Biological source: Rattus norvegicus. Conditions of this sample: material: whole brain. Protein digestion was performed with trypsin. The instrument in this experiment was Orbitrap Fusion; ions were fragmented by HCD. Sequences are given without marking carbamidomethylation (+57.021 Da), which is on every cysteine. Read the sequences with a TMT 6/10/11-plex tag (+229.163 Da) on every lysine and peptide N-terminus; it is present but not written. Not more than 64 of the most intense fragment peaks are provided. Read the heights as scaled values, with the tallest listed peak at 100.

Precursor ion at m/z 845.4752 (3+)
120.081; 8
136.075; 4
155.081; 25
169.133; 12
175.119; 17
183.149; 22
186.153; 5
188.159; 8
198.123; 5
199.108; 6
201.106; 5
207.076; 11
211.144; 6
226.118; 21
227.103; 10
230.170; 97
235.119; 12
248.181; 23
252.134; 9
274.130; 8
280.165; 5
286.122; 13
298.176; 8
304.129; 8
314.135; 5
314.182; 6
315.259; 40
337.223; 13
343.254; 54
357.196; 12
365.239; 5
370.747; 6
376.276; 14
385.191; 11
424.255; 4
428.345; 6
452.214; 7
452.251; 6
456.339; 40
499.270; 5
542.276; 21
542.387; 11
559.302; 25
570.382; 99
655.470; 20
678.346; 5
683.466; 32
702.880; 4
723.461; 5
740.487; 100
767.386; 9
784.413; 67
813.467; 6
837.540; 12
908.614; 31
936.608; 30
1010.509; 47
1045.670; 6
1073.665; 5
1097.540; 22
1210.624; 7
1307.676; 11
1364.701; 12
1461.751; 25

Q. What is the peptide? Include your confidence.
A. IINLGPVHPGPLSPEPQPMGVR (99%)

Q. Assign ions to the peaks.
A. int. GP at 155.081; y1 at 175.119; int. PL-CO at 183.149; int. PQ-CO at 198.123; int. PE-CO at 199.108; int. PL at 211.144; int. PQ at 226.118; int. PE at 227.103; cleaved tag at 230.170; int. HP at 235.119; int. PGP at 252.134; int. PLS-H2O at 280.165; int. PMG at 286.122; int. PLS at 298.176; int. SPE at 314.135; y3-NH3 at 314.182; a1 at 315.259; b1 at 343.254; int. PMGV at 385.191; a2 at 428.345; int. PEPQ at 452.214; int. PGPLS at 452.251; b2 at 456.339; y5-NH3 at 542.276; a3 at 542.387; y5 at 559.302; b3 at 570.382; a4 at 655.470; b4 at 683.466; b5-NH3 at 723.461; b5 at 740.487; y7-NH3 at 767.386; y7 at 784.413; b6 at 837.540; a7 at 908.614; b7 at 936.608; y9 at 1010.509; a8 at 1045.670; b8 at 1073.665; y10 at 1097.540; y11 at 1210.624; y12 at 1307.676; y13 at 1364.701; y14 at 1461.751

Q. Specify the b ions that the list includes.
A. b1, b2, b3, b4, b5, b6, b7 and b8.

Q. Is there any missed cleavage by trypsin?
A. None were missed.